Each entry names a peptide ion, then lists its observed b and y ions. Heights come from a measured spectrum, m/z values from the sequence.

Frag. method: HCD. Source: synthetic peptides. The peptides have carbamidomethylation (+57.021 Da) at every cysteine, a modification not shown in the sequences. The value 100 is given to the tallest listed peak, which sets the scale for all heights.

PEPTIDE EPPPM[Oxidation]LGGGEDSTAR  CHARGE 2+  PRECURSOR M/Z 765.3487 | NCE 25
175.1190=1.3 y(1)
227.1026=2.2 b(2)
246.1561=1.2 y(2)
324.1554=0.7 b(3)
347.2037=1.0 y(3)
434.2358=3.7 y(4)
549.2627=2.1 y(5)
555.2482=0.3 y(11)(2+)
603.7746=2.9 y(12)(2+)
652.3010=100.0 y(13)(2+)
678.3053=1.1 y(6)
681.3276=0.2 b(6)
700.8274=7.3 y(14)(2+)
735.3268=4.0 y(7)
738.3491=0.7 b(7)
792.3483=9.5 y(8)
849.3697=23.1 y(9)
962.4537=9.8 y(10)
1096.4615=0.2 b(11)
1109.4891=1.6 y(11)
1206.5419=9.9 y(12)
1303.5947=10.2 y(13)

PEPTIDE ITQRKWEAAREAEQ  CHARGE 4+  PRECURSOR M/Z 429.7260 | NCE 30
147.0764=34.6 y(1)
215.1390=15.2 b(2)
343.1976=1.4 b(3)
407.2401=16.4 b(6)(2+)
414.2352=4.6 b(10)(3+)
457.2494=36.5 b(11)(3+)
471.7614=12.3 b(7)(2+)
480.9284=58.3 b(12)(3+)
507.2800=3.5 b(8)(2+)
523.9426=100.0 b(13)(3+)
620.8491=1.9 b(10)(2+)
627.3937=12.2 b(5)
685.3704=9.1 b(11)(2+)
687.3497=6.9 y(11)(2+)
703.3369=1.6 y(6)
720.8890=16.4 b(12)(2+)
774.3741=2.0 y(7)
785.4102=18.7 b(13)(2+)
813.4730=1.7 b(6)

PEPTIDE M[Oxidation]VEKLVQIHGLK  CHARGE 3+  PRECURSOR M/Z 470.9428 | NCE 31
147.1128=100.0 y(1)
227.6423=15.0 y(4)(2+)
247.1111=21.7 b(2)
260.1969=16.8 y(2)
317.2183=44.7 y(3)
348.2136=9.5 y(6)(2+)
376.1537=14.8 b(3)
454.2773=93.8 y(4)
518.3373=40.5 y(9)(2+)
547.8050=14.9 b(9)(2+)
567.3613=61.7 y(5)
576.3157=20.8 b(10)(2+)
582.8586=61.4 y(10)(2+)
617.3327=30.8 b(5)
632.3928=32.7 y(11)(2+)
695.4199=65.5 y(6)
716.4011=11.5 b(6)
794.4883=27.8 y(7)
844.4597=18.2 b(7)
907.5724=22.1 y(8)

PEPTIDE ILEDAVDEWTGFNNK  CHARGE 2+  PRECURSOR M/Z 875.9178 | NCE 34
147.1128=11.7 y(1)
227.1754=95.8 b(2)
261.1557=35.8 y(2)
356.2180=14.1 b(3)
375.1987=71.9 y(3)
471.2449=14.6 b(4)
522.2671=36.7 y(4)
542.2820=13.9 b(5)
579.2885=100.0 y(5)
641.3505=3.5 b(6)
680.3362=95.2 y(6)
866.4155=52.2 y(7)
995.4581=28.8 y(8)
1110.4851=67.5 y(9)
1209.5535=28.6 y(10)
1280.5906=16.1 y(11)
1395.6176=17.5 y(12)
1524.6602=19.4 y(13)
1637.7441=3.5 y(14)

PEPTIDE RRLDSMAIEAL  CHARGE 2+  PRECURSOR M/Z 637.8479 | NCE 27
132.1019=18.2 y(1)
203.1390=14.2 y(2)
472.2607=16.4 b(8)(2+)
536.7820=100.0 b(9)(2+)
541.3205=43.0 b(4)
572.3006=60.4 b(10)(2+)
734.3753=9.5 y(7)
943.5142=7.8 b(8)
1072.5568=7.5 b(9)

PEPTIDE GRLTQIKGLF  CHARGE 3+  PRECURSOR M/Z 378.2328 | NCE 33
166.0863=100.0 y(1)
214.1299=14.2 b(2)
327.2139=16.2 b(3)
427.7640=11.2 b(8)(2+)
428.2616=11.3 b(4)
464.2867=9.6 y(4)
484.3060=4.5 b(9)(2+)
556.3202=19.7 b(5)
669.4042=8.0 b(6)
797.4992=3.3 b(7)

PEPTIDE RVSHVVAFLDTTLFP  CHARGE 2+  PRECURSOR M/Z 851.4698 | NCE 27
116.0706=37.5 y(1)
263.1390=100.0 y(2)
448.7587=28.9 b(8)(2+)
505.3007=31.3 b(9)(2+)
562.8142=63.5 b(10)(2+)
613.3380=56.5 b(11)(2+)
720.4039=87.4 b(13)(2+)
749.4417=35.2 b(7)
793.9381=69.8 b(14)(2+)
896.5101=36.8 b(8)
1326.7164=21.4 b(12)
1439.8005=67.7 b(13)

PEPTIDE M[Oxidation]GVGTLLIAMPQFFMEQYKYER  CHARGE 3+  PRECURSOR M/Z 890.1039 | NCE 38
175.1190=51.5 y(1)
205.0641=75.8 b(2)
304.1326=90.3 b(3)
304.1616=8.0 y(2)
361.1540=16.7 b(4)
467.2249=27.9 y(3)
575.2858=9.8 b(6)
595.3198=28.0 y(4)
688.3698=19.0 b(7)
720.8345=10.7 y(10)(2+)
758.3832=26.9 y(5)
833.3901=52.4 y(12)(2+)
872.4910=8.2 b(9)
886.4418=42.2 y(6)
1015.4843=51.8 y(7)
1146.5248=60.9 y(8)
1293.5933=63.0 y(9)
1440.6616=59.0 y(10)
1568.7202=18.5 y(11)
1665.7729=100.0 y(12)